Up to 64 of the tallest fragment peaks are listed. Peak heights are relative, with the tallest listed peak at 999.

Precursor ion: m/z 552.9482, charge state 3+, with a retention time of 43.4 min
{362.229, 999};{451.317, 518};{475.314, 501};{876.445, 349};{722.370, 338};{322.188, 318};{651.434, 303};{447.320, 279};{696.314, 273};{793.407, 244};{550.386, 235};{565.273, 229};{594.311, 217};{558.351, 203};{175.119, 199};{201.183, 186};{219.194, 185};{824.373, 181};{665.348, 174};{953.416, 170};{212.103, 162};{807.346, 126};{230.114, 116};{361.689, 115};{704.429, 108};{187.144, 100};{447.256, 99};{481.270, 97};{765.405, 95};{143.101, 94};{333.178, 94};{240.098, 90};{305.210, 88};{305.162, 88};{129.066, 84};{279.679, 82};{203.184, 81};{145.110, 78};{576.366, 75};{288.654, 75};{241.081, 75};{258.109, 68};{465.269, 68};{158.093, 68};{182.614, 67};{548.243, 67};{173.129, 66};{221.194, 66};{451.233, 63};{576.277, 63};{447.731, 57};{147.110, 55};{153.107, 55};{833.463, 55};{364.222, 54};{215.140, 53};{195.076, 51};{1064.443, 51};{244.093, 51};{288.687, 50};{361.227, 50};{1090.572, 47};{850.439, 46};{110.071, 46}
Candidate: (+304.21)-GITQEQMNEFR 99%
Chemical formula: C63[13C]7H113N20[15N]O23S
Calculated mass: 1655.8244 Da
Precursor error: -1.0 ppm
Matched intensity: 39%
Residues the ladder does not order: G1-I2
Peaks accounted for: 175.119: y1, 322.188: y2, 451.233: y3, 565.273: y4, 696.314: y5, 824.373: y6, 953.416: y7, 475.314: b2, 576.366: b3, 704.429: b4, 833.463: b5, 158.093: y1-NH3, 305.162: y2-NH3, 548.243: y4-NH3, 807.346: y6-NH3, 1064.443: y8-NH3, 558.351: b3-H2O, 447.320: a2, 187.144: int(IT-CO), 212.103: int(TQ-H2O), 215.140: int(IT), 230.114: int(TQ), 240.098: int(QE-H2O), 244.093: int(NE), 258.109: int(QE)

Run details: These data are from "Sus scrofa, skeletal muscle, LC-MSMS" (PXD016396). Organism of origin: Sus scrofa domesticus. Experimental condition: run type: fraction series; strain: Duroc x Landrace x Large White crossbred; material: longissimus dorsi skeletal muscle; multiplexed diets: control (1.31% lysine), lysine deficiency (0.83% lysine), lysine rescue, pooled reference; fraction: 10. Protease used: trypsin. How were the spectra acquired? On Orbitrap Fusion, using HCD.